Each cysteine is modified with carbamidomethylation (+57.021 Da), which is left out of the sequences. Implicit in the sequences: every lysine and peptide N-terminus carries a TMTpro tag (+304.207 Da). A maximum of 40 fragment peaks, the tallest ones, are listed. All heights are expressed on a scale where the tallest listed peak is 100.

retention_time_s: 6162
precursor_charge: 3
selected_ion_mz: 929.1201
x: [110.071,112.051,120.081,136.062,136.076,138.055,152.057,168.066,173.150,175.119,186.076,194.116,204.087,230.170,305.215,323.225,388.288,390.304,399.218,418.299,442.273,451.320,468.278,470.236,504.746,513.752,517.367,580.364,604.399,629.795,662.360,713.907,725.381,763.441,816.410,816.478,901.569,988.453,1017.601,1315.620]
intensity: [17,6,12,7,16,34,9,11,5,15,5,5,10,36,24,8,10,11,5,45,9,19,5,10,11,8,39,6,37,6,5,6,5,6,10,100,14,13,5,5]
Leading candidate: YTSCETGFKDGDLFMSYR [tentative, 60%]
Neutral mass: 2784.338 Da
Labelled peaks:
* 175.119 = y(1)
* 816.410 = y(6)
* 988.453 = y(8)
* 468.278 = b(1)
* 120.081 = F immonium
* 136.076 = Y immonium
* 305.215 = cleaved tag

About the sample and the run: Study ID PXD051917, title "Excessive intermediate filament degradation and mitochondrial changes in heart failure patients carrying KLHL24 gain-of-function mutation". The sample derives from Homo sapiens. The proteins underwent trypsin digestion. Instrument used: Orbitrap Exploris 480. Fragmentation used: HCD.